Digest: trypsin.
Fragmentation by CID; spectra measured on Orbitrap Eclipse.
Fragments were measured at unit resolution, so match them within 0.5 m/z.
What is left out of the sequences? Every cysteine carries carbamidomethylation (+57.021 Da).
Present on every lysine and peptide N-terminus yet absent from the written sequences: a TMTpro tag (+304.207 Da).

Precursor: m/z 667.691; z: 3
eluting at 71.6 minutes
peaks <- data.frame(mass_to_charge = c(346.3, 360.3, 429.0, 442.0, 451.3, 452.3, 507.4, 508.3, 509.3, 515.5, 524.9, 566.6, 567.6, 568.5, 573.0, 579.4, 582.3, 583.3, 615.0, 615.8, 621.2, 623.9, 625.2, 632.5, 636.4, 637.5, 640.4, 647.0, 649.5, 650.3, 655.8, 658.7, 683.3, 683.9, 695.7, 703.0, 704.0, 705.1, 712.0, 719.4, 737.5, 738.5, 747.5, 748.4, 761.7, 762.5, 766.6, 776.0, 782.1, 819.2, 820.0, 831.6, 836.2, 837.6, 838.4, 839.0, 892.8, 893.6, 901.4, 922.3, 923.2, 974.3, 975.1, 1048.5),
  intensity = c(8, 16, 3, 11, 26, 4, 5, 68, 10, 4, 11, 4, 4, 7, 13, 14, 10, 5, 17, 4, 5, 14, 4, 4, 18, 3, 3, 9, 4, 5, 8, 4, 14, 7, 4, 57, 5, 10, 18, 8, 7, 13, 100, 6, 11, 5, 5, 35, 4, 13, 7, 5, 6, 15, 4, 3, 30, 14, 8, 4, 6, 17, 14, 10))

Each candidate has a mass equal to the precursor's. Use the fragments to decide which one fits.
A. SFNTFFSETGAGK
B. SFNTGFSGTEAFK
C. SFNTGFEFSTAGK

Candidate A. For the b and y ions, the match counts are 8 for A, 2 for B and 4 for C.

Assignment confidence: near certain, 99%
Fragment assignments: 451.3 (y1); 508.3 (y2); 579.4 (y3); 636.4 (y4); 737.5 (y5); 901.4 (b5); 1048.5 (b6); 524.9 (b6^2); 568.5 (b7^2); 683.3 (b9^2); 712.0 (b10^2); 747.5 (b11^2); 776.0 (b12^2); 719.4 (y5-H2O); 623.9 (b8-H2O^2); 703.0 (b10-H2O^2); 738.5 (b11-H2O^2); 452.3 (y1 iso1); 509.3 (y2 iso1); 637.5 (y4 iso1)